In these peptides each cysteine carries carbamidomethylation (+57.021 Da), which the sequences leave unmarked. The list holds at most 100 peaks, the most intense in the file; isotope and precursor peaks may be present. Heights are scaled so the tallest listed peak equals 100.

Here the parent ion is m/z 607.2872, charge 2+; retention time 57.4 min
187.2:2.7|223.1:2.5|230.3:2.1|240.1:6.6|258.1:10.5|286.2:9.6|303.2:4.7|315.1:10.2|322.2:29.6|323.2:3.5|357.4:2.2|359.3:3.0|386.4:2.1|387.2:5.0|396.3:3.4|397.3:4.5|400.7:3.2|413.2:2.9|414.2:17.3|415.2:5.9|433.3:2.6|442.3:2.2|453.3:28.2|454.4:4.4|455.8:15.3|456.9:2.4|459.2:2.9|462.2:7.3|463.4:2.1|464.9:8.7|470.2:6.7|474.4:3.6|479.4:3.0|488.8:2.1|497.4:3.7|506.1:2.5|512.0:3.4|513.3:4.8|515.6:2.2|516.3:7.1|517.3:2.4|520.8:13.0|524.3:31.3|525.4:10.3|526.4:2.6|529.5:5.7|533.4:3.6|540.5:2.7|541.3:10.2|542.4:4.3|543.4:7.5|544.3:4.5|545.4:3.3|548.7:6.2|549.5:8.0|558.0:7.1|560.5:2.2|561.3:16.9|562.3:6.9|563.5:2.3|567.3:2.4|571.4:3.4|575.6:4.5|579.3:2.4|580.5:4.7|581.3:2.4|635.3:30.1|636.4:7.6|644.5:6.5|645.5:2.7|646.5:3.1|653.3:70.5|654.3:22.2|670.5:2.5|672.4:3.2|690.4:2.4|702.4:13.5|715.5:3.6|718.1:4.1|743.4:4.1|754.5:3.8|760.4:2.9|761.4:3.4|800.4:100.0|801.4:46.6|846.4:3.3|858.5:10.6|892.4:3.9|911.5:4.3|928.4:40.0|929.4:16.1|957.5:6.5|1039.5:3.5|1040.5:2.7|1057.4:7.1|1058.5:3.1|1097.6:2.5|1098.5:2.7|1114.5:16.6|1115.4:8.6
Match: VGEQFT(+27.99)AMFR (0.90)
Modified residues: formylation on T6 | Error: +0.1 ppm | Share of listed intensity explained: 66% | Order not shown by the fragments: F9-R10
Peak identities: 258.1 -> a3 | 286.2 -> b3 | 322.2 -> y2 | 396.3 -> b4-H2O | 414.2 -> b4 | 415.2 -> b4 iso1 | 453.3 -> y3 | 454.4 -> y3 iso1 | 455.8 -> y7-H2O++ | 464.9 -> y7++ | 524.3 -> y4 | 525.4 -> y4 iso1 | 561.3 -> b5 | 562.3 -> b5 iso1 | 635.3 -> y5-H2O | 653.3 -> y5 | 654.3 -> y5 iso1 | 672.4 -> b6-H2O | 690.4 -> b6 | 743.4 -> b7-H2O | 761.4 -> b7 | 800.4 -> y6 | 801.4 -> y6 iso1 | 892.4 -> b8 | 911.5 -> y7-NH3 | 928.4 -> y7 | 929.4 -> y7 iso1 | 1057.4 -> y8 | 1058.5 -> y8 iso1 | 1114.5 -> y9 | 1115.4 -> y9 iso1

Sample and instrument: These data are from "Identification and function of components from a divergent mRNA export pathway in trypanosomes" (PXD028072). The sample derives from Trypanosoma cruzi Dm28c. Sample conditions: strain: Dm28c; treatment: pull-down bait TcSub2. For digestion, trypsin was used. Mass spectrometer used: LTQ Orbitrap XL ETD. Fragments were measured at unit resolution, so match them within 0.5 m/z.